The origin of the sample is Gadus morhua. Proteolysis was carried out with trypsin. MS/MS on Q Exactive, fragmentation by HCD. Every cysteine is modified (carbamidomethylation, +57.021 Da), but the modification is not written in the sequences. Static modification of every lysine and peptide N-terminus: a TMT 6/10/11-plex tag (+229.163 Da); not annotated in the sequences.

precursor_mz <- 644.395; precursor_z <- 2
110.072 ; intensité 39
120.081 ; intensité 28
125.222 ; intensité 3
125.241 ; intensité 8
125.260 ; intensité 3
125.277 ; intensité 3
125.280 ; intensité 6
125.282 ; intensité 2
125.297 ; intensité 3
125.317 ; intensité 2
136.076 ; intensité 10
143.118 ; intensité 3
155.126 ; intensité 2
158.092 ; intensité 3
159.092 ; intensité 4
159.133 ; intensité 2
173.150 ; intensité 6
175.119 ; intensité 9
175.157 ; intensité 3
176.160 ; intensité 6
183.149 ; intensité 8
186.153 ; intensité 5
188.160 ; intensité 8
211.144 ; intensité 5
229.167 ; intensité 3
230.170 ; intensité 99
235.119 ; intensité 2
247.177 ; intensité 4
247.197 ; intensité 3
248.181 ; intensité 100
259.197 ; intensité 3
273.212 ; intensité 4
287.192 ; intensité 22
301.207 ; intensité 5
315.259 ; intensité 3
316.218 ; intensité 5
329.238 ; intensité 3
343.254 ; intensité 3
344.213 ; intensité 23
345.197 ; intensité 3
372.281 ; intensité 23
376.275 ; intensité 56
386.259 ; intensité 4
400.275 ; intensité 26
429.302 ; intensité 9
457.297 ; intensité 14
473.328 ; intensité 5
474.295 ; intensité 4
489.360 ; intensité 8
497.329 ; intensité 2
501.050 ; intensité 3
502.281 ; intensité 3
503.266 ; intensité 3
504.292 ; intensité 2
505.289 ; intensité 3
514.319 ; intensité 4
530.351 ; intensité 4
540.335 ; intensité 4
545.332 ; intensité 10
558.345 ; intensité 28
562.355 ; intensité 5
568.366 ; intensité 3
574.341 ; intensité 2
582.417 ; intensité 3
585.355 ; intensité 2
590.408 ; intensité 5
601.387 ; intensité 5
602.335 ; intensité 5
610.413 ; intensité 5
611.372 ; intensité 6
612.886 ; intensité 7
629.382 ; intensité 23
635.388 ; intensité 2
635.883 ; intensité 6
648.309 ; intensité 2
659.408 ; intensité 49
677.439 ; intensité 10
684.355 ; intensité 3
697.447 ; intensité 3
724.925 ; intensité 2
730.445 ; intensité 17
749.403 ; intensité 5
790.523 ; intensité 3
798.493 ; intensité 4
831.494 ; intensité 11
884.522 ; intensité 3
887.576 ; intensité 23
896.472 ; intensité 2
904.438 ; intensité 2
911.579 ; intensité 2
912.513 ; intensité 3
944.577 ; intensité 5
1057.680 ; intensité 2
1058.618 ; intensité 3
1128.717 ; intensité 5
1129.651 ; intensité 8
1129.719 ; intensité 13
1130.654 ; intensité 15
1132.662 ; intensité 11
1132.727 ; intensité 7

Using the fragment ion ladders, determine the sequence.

The precursor at m/z 644.395 with charge 2+ has a neutral mass of 1286.775 Da.

y ions read from the C-terminal end; the starting point is water plus a proton (19.018):
y1 376.275: +357.257 = K(+229.16)
y2 562.355: +186.080 = W
y3 659.408: +97.053 = P
y4 730.445: +71.037 = A
y5 831.494: +101.049 = T
y6 944.577: +113.083 = L/I
From the last y ion to the intact peptide (MH+): 343.21 = N with the terminal +229.16

b fragments, read from the N-terminus, starting with one proton (1.007):
b1 344.213: +343.206 = N with the terminal +229.16
b2 457.297: +113.084 = L/I
b3 558.345: +101.048 = T
b4 629.382: +71.037 = A
b6 912.513: +283.131 = tentatively P + W, order unknown
Step from the final b ion to the whole peptide (MH+ - H2O): 357.26 = K(+229.16)

The spectrum is assigned to NLTAPWK, calculated mass 1286.775 Da. The masses do not tell L from I, so that choice is not read from the ladders.

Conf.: 99%
Fragment annotation:
* 230.170 = cleaved tag
* 376.275 = y1+
* 659.408 = y3+
* 558.345 = b3+
* 629.382 = b4+
* 344.213 = b1+
* 730.445 = y4+
* 457.297 = b2+
* 831.494 = y5+
* 545.332 = y2-NH3+
* 429.302 = a2+
* 611.372 = b4-H2O+
* 635.883 = prec-NH3++
* 944.577 = y6+
* 562.355 = y2+
* 601.387 = a4+
* 316.218 = a1+
* 540.335 = b3-H2O+
* 530.351 = a3+
* 159.092 = immonium W
* 912.513 = b6+
* 884.522 = a6+
* 635.388 = prec-H2O++